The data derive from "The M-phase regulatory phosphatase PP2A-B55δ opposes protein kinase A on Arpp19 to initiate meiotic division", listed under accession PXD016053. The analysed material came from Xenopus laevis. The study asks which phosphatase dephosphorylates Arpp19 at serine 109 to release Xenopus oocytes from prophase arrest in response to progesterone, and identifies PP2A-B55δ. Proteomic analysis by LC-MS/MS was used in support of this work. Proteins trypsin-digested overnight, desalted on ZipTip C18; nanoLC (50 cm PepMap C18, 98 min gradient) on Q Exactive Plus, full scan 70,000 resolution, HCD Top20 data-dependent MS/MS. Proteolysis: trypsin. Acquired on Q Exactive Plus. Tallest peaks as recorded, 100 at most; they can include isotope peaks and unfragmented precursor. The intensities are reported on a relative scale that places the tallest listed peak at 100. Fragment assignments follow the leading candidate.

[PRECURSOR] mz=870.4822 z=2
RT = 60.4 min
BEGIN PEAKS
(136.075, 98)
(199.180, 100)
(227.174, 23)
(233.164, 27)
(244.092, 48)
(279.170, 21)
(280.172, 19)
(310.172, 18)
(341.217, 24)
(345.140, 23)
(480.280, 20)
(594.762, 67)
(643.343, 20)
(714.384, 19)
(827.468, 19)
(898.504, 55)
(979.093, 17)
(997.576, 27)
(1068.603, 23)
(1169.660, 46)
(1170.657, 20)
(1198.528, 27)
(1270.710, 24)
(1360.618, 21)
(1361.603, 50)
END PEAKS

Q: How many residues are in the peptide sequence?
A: It contains 16 residues.

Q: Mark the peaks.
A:
* 310.172 = y2
* 480.280 = y4
* 643.343 = y5
* 714.384 = y6
* 827.468 = y7
* 898.504 = y8
* 997.576 = y9
* 1068.603 = y10
* 1169.660 = y11
* 1270.710 = y12
* 227.174 = b2
* 341.217 = b3
* 199.180 = a2
* 244.092 = int(NE)
* 345.140 = int(NET)
* 136.075 = imm(Y)
* 1170.657 = y11 iso1

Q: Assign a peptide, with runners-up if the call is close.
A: LINETTAVALAYGIYK
Match confidence: 99%
Other contenders: none close

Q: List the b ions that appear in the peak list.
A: b2 and b3.